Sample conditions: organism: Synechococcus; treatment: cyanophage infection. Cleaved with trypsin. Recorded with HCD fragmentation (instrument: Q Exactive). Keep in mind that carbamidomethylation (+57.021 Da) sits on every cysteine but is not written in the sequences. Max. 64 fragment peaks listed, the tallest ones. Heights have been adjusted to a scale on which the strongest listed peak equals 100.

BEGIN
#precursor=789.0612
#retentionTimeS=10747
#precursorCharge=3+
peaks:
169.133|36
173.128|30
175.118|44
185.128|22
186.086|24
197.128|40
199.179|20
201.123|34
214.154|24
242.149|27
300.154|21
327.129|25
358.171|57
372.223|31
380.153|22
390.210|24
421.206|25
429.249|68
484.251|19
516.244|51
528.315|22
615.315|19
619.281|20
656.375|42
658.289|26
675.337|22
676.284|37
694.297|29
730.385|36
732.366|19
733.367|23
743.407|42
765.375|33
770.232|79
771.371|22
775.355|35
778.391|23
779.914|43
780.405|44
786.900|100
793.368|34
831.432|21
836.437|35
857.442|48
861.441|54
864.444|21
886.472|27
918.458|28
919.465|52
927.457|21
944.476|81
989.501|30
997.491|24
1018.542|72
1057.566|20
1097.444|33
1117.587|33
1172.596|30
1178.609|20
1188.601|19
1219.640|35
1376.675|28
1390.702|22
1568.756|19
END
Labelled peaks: y2-17 (201.123), y4 (372.223), y5 (429.249), internal PVGFD (516.244), y6 (528.315), y8 (656.375), b6-18 (676.284), b6 (694.297), y9 (743.407), a7 (765.375), b7-18 (775.355), y17-17^2 (778.391), y17^2 (786.900), b7 (793.368), y18^2 (836.437), y10 (857.442), y11-17 (927.457), y11 (944.476), b9 (989.501), y12 (1057.566), y13 (1172.596), y15 (1376.675)
Best hit: YDSQTVVPVGFDLSNSGAVGPGAK
Estimated probability: 99%
Mods: none; Formula: C104H161N27O36; Precursor error: +0.9 ppm; Precursor neutral mass: 2364.162 Da; Residues the ladder does not order: Y1-V6, P8-V9, G10-F11, G17-A18, P21-K24